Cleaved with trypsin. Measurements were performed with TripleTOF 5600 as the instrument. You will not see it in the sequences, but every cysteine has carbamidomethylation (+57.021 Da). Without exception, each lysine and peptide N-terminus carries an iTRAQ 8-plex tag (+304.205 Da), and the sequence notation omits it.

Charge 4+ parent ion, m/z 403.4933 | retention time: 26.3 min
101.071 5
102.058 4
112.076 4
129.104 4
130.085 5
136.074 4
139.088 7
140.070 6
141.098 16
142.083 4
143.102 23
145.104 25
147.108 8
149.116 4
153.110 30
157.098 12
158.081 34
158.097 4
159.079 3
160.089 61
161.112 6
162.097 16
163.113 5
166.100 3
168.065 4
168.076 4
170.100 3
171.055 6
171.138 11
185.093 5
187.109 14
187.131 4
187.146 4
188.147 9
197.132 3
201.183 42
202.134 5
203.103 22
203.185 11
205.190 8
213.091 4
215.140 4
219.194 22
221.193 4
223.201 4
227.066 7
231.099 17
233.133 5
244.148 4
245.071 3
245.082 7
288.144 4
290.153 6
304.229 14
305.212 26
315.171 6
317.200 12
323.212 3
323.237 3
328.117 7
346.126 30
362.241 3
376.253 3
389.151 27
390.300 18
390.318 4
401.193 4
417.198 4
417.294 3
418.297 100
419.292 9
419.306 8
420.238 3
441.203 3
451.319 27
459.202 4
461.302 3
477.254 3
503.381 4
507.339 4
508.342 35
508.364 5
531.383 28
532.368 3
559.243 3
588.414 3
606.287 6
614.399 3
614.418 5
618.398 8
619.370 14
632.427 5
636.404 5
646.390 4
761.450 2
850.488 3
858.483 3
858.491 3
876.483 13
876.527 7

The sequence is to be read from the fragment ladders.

Precursor: m/z 403.4933; charge: 4+; neutral mass: 1609.944 Da.

Beginning at water plus a proton (19.018), read the y ions from the C-terminus:
y1 451.319: +432.301 = K(+304.21)
y2 508.342: +57.023 = G
y3 636.404: +128.062 = Q
y5 850.488: +214.084 = possibly D + V
Intact peptide (MH+) less the final y ion: 760.46 = an unassigned stretch

The b ions, taken from the N-terminus, build up from a proton (1.007):
b1 418.297: +417.290 = L/I with the terminal +304.21
b2 531.383: +113.086 = L/I
b3 632.427: +101.044 = T
b5 876.483: +244.056 = possibly D + E

Across the two ladders, b 632.427 to the complement of y 850.488: 129.04 = E
Across the two ladders, b 876.483 to the complement of y 850.488: 115.01 = D
Across the two ladders, b 876.483 to the complement of y 636.404: 99.07 = V

The peptide in the match is LITEDVQGK, at 1609.950 Da by calculation. The masses do not tell L from I, so that choice is not read from the ladders.

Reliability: 99%
Labelled peaks: 451.319 y1; 508.342 y2; 636.404 y3; 850.488 y5; 418.297 b1; 531.383 b2; 632.427 b3; 876.483 b5; 619.370 y3-NH3; 614.418 b3-H2O; 858.491 b5-H2O; 390.300 a1; 503.381 a2; 346.126 internal-TED; 101.071 immonium Q; 305.212 tag ion